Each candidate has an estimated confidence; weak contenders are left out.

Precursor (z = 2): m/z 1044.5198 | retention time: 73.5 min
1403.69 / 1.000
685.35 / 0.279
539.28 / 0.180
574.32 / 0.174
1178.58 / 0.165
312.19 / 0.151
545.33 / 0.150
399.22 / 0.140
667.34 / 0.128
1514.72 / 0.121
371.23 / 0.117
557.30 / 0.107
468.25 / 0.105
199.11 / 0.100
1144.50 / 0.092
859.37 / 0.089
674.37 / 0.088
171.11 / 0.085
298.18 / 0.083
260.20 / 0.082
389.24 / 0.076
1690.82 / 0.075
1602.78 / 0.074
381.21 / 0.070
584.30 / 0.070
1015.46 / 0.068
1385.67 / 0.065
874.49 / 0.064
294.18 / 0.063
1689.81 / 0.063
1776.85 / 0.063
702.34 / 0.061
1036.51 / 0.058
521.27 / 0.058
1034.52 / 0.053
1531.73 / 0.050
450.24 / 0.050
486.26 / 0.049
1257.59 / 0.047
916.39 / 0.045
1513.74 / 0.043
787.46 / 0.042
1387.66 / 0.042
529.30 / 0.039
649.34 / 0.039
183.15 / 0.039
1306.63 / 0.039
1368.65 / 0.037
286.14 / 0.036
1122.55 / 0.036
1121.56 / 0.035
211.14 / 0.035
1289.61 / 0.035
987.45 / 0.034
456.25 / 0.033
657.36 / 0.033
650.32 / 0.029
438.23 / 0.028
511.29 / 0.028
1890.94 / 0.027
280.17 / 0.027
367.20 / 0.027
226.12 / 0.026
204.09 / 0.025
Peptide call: TPLSSAQPQGSC[+57.0215]SLEGVEIK
Est. probability: 0.99
Runners-up: none found
Modified residues: carbamidomethylation on C12 | Molecular formula: C87H146N24O33S | Monoisotopic mass: 2087.0205 Da | Cleavages seen: 16 of 19 | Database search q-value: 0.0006 | Specificity: one end was not made by the enzyme | Residues whose order the peaks leave open: T1-P2, G16-V17, I19-K20
Ion assignments:
171.11,a2
183.15,int(PL-CO)
199.11,b2
211.14,int(PL)
226.12,int(QP)
260.20,y2
280.17,int(PLS-H2O)
286.14,int(EGV)
294.18,b3-H2O
298.18,int(PLS)
312.19,b3
371.23,y3-H2O
381.21,b4-H2O
389.24,y3
399.22,b4
456.25,int(PLSSA)
468.25,b5-H2O
486.26,b5
529.30,a6
539.28,b6-H2O
545.33,y5
557.30,b6
584.30,int(PLSSAQ)
667.34,b7-H2O
674.37,y6
685.35,b7
702.34,y13++
787.46,y7
874.49,y8
1034.52,y9
1036.51,b11-H2O
1121.56,y10
1122.55,y10 13C
1178.58,y11
1289.61,y12-NH3
1306.63,y12
1385.67,y13-H2O
1403.69,y13
1513.74,y14-H2O
1514.72,y14-NH3
1602.78,y15
1689.81,y16
1690.82,y16 13C
1776.85,y17

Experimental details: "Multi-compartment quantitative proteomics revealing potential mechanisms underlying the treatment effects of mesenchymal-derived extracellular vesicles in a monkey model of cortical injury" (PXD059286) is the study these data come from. Sample from Macaca mulatta. Recorded for this sample: material: depleted plasma; health: cortical injury of primary motor cortex; time: 14 days after injury (before second infusion). The peptides come from proteins digested with trypsin. Mass spectrometer Orbitrap Fusion Lumos, fragmentation HCD.